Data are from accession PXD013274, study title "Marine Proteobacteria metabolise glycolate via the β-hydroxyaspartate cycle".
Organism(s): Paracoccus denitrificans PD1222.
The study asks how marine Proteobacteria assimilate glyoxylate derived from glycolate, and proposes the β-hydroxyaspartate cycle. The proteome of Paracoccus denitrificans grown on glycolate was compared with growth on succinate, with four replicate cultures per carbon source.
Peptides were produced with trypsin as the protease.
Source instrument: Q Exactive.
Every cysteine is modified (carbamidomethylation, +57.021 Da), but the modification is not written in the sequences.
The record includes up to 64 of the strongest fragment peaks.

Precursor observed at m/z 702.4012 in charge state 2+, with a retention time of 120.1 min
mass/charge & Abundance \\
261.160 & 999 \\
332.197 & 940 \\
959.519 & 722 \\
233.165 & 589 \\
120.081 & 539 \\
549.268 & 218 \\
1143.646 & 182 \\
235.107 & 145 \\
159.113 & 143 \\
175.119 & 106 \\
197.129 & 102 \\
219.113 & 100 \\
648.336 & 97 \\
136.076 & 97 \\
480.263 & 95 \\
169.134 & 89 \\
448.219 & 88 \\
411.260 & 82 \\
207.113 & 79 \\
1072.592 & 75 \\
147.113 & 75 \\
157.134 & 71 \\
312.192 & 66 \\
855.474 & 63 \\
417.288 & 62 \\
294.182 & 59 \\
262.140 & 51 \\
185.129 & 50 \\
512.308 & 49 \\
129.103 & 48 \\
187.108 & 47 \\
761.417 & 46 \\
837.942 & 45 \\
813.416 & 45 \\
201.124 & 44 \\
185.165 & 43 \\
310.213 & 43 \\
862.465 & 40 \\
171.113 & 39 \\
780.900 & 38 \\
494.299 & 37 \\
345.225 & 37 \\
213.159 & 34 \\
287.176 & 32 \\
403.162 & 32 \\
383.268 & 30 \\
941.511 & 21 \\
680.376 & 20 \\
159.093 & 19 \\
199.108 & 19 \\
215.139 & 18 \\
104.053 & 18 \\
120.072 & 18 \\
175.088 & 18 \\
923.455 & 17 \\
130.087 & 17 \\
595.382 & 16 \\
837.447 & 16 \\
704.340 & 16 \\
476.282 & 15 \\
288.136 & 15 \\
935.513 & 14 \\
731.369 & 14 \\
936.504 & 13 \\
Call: LFALPTLVTWDK, very high
Mods: none
Molecular formula: C69H106N14O17
Theoretical neutral mass: 1402.7860 Da
Error: +1.3 ppm
Explained intensity: 81%
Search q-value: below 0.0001
Protein's organism: Paracoccus denitrificans
Precursor neutral mass: 1402.788 Da
Order not fixed by the main ion series: L1-F2
Fragment annotation: {"120.081": "immonium F", "129.103": "y(1)-18", "130.087": "y(1)-17", "147.113": "y(1)", "157.134": "internal AL-28", "159.093": "immonium W", "171.113": "internal PT-28", "185.129": "internal AL", "185.165": "internal LV-28", "197.129": "internal TL-18", "199.108": "internal PT", "201.124": "internal VT", "213.159": "internal LV", "215.139": "internal TL", "219.113": "internal FA", "233.165": "a(2)", "261.160": "b(2)", "262.140": "y(2)", "288.136": "internal TW", "294.182": "internal LPT-18", "312.192": "internal LPT", "332.197": "b(3)", "403.162": "internal TWD", "411.260": "internal PTLV", "448.219": "y(3)", "480.263": "y(8)^2+", "512.308": "internal PTLVT", "549.268": "y(4)", "648.336": "y(5)", "761.417": "y(6)", "862.465": "y(7)", "941.511": "y(8)-18", "959.519": "y(8)", "1072.592": "y(9)", "1143.646": "y(10)"}